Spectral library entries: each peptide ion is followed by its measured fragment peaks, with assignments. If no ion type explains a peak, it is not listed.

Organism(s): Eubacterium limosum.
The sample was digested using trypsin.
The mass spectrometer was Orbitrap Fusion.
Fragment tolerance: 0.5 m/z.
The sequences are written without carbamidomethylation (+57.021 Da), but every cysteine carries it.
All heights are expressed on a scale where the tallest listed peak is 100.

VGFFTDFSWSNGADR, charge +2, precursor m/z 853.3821
532.4 33 y5
619.3 96 y6
667.3 25 b6
796.5 25 b7-H2O
803.9 24 y14++
805.5 54 y7
814.4 33 b7
844.6 100 p-H2O++
892.5 84 y8
893.5 44 y8 isotope
1039.5 56 y9
1154.5 60 y10
1155.5 31 y10 isotope
1255.5 55 y11
1256.7 32 y11 isotope
1402.6 25 y12
Confidence: 99%

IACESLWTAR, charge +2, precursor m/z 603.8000
246.2 4 y2
345.2 9 b3
347.2 25 y3
474.2 7 b4
503.0 13 y8-H2O++
511.9 100 y8++
533.3 40 y4
534.3 9 y4 isotope
547.5 12 y9++
561.3 4 b5
595.0 25 p-H2O++
646.4 12 y5
647.4 6 y5 isotope
656.4 5 b6-H2O
674.3 15 b6
675.3 4 b6 isotope
733.5 27 y6
734.5 8 y6 isotope
860.5 14 b7
861.4 4 b7 isotope
862.5 22 y7
863.4 11 y7 isotope
1022.5 20 y8
1023.5 10 y8 isotope
1093.5 4 y9
Confidence: 99%

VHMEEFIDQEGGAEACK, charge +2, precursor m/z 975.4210
692.3 49 y7
773.4 34 b6
821.4 40 y8
886.4 70 b7
926.2 42 y16++
966.6 52 p-H2O++
1001.5 46 b8
1064.6 100 y10
1065.6 36 y10 isotope
1177.6 67 y11
1178.5 26 y11 isotope
1258.6 48 b10
1259.8 38 b10 isotope
1324.8 47 y12
1453.8 30 y13
1643.8 28 b15
1713.8 37 y15
Confidence: 99%

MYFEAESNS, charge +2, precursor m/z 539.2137
202.2 6 y2-H2O
289.1 14 y3-H2O
307.2 46 y3
436.2 14 y4
442.2 6 b3
507.3 16 y5
530.1 100 p-H2O++
571.3 13 b4
636.4 7 y6
642.3 16 b5
643.3 6 b5 isotope
771.3 89 b6
772.3 36 b6 isotope
972.4 7 b8
Confidence: 99%